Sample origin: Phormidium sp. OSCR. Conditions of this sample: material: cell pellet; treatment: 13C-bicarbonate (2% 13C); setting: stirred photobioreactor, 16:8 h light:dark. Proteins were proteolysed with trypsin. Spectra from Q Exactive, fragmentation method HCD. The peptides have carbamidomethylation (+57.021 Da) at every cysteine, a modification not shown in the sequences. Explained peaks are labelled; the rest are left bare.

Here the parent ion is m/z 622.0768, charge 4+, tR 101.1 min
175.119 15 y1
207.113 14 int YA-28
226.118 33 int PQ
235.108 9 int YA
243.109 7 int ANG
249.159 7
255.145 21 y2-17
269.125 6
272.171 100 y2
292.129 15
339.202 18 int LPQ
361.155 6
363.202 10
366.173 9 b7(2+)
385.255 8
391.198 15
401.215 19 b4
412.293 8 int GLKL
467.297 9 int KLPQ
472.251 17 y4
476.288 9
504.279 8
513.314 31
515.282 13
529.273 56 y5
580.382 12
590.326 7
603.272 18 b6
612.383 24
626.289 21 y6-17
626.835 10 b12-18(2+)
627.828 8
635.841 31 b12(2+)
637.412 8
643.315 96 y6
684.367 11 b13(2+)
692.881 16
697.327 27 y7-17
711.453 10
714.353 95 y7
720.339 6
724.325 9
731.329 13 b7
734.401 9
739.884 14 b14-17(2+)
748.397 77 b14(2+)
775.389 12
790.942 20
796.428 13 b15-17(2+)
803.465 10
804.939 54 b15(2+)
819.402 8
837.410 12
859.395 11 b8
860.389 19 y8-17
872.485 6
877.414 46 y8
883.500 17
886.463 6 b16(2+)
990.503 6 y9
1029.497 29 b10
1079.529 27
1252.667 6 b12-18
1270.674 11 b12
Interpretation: KGQSSDQQGLKLPQIYANGAEPR (prob. 0.99)
Modified residues: none; Formula: C106H173N33O36; Error: +2.4 ppm; Bonds covered: 15 of 22; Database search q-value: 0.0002